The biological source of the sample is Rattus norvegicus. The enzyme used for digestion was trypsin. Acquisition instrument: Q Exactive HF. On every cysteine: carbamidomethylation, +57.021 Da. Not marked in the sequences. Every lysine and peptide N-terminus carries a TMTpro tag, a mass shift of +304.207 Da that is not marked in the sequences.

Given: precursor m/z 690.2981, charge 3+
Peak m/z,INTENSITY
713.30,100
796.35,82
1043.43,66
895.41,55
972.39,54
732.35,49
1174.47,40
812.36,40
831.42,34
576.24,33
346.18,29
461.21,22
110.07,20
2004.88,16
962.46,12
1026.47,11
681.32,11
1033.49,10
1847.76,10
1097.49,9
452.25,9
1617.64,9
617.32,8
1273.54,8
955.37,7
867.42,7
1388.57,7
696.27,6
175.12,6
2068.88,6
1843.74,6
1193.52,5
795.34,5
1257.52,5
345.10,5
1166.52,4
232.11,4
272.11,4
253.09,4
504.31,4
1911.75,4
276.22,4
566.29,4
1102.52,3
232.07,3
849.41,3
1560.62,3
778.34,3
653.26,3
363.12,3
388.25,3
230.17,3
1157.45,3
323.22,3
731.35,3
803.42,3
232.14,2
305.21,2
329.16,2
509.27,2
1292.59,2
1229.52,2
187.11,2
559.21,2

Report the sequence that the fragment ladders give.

The neutral mass calculated from the precursor m/z 690.2981 and charge 3+ is 2067.872 Da.

From a start of water plus a proton (19.018), the y ions read from the C-terminal end:
y1 175.12: +156.10 = R
y2 232.14: +57.02 = G
y3 346.18: +114.04 = N
y4 461.21: +115.03 = D
y5 576.24: +115.03 = D
y6 713.30: +137.06 = H
y7 812.36: +99.06 = V
y8 972.39: +160.03 = C(+57.02)
y9 1043.43: +71.04 = A
y10 1174.47: +131.04 = M
y11 1273.54: +99.07 = V
y12 1388.57: +115.03 = D
y14 1560.62: +172.05 = perhaps D + G (order unknown)
y15 1617.64: +57.02 = G
Taking the last y ion from MH+ leaves 451.24 = M(+15.99) with the terminal +304.21

b series read N-terminus first; origin at a proton (1.007):
b1 452.25: +451.24 = M(+15.99) with the terminal +304.21
b2 509.27: +57.02 = G
b3 566.29: +57.02 = G
b4 681.32: +115.03 = D
b5 796.35: +115.03 = D
b6 895.41: +99.06 = V
b8 1097.49: +202.08 = perhaps A + M, or T + T (order unknown)
b9 1257.52: +160.03 = C(+57.02)

The matching sequence is M[Oxidation]GGDDVMACVHDDNGR, which has a calculated mass of 2067.873 Da.

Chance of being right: 0.99
Labelled peaks:
* 110.07 = immonium H
* 175.12 = y(1)
* 232.07 = int. AC
* 232.14 = y(2)
* 253.09 = int. HD
* 305.21 = whole tag
* 329.16 = y(3)-NH3
* 345.10 = int. DDN
* 346.18 = y(3)
* 363.12 = int. MAC
* 452.25 = b(1)
* 461.21 = y(4)
* 509.27 = b(2)
* 559.21 = y(5)-NH3
* 566.29 = b(3)
* 576.24 = y(5)
* 617.32 = b(4)-CH4SO
* 681.32 = b(4)
* 696.27 = y(6)-NH3
* 713.30 = y(6)
* 732.35 = b(5)-CH4SO
* 778.34 = b(5)-H2O
* 795.34 = y(7)-NH3
* 796.35 = b(5)
* 812.36 = y(7)
* 831.42 = b(6)-CH4SO
* 867.42 = a(6)
* 895.41 = b(6)
* 955.37 = y(8)-NH3
* 962.46 = b(7)-CH4SO
* 972.39 = y(8)
* 1033.49 = b(8)-CH4SO
* 1043.43 = y(9)
* 1097.49 = b(8)
* 1157.45 = y(10)-NH3
* 1174.47 = y(10)
* 1193.52 = b(9)-CH4SO
* 1257.52 = b(9)
* 1273.54 = y(11)
* 1292.59 = b(10)-CH4SO
* 1388.57 = y(12)
* 1560.62 = y(14)
* 1617.64 = y(15)
* 2068.88 = prec